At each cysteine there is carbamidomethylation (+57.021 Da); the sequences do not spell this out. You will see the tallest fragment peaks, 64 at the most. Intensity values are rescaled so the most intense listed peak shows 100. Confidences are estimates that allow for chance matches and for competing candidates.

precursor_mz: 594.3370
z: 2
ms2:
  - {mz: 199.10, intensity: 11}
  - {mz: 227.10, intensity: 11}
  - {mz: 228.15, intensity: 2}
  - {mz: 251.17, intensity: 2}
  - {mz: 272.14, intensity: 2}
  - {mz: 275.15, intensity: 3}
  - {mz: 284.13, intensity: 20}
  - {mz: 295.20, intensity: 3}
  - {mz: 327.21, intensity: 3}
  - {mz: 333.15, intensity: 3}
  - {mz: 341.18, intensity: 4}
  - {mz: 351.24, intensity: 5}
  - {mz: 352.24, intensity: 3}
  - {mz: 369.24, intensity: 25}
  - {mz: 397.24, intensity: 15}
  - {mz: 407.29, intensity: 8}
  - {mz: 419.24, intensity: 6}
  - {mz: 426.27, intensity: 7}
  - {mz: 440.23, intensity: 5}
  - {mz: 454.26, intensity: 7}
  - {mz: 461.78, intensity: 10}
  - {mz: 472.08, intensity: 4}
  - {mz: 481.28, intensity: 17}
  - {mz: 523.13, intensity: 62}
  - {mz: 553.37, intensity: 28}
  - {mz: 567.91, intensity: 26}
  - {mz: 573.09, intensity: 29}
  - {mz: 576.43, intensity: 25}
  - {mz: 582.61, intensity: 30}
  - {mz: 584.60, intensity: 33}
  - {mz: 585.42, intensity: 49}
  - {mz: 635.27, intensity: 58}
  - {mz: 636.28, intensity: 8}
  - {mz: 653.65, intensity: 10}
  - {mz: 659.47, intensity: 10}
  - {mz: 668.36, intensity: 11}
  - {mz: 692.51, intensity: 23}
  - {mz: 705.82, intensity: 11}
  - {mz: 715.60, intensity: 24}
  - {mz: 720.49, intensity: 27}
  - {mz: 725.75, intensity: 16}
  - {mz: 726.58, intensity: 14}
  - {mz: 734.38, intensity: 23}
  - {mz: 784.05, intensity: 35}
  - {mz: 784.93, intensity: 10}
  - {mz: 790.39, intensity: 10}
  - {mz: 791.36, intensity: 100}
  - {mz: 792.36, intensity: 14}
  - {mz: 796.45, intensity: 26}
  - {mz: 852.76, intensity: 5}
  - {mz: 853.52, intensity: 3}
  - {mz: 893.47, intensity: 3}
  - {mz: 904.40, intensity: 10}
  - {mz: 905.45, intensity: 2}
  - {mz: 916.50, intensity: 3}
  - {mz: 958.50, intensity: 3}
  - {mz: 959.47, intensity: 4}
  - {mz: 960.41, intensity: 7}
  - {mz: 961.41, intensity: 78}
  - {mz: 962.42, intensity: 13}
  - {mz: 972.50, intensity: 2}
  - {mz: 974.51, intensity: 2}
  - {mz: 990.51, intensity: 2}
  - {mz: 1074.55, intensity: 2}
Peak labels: 199.10 a2 | 227.10 b2 | 272.14 y2 | 284.13 b3 | 369.24 a4 | 397.24 b4 | 419.24 y3 | 426.27 a5 | 454.26 b5 | 481.28 y9^2 | 553.37 b6 | 585.42 parent-18^2 | 635.27 y5 | 734.38 y6 | 791.36 y7 | 792.36 y7 13C | 904.40 y8 | 905.45 y8 13C | 916.50 b9 | 961.41 y9 | 962.42 y9 13C | 1074.55 y10
Rank 1: LLGLGVTDFSR(+10.01)
Match confidence: 99%
Elemental formula: C47[13C]6H88N10[15N]4O16
Calculated monoisotopic mass: 1186.6585 Da
Matched intensity: 49%
Source protein: Myosin-14 (MYH14, Q7Z406)
Neutral mass: 1186.659 Da
Order not fixed by the main ion series: T7-D8, S10-R11

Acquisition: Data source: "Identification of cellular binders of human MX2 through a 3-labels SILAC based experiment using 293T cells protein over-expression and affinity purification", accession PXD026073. Taxon: Homo sapiens. Recorded for this sample: strain: 293T; material: cell lysate; extract: streptavidin affinity purification. Peptides were produced with trypsin as the protease. Instrument: LTQ Orbitrap Velos. Fragment m/z values are accurate only to about 0.5.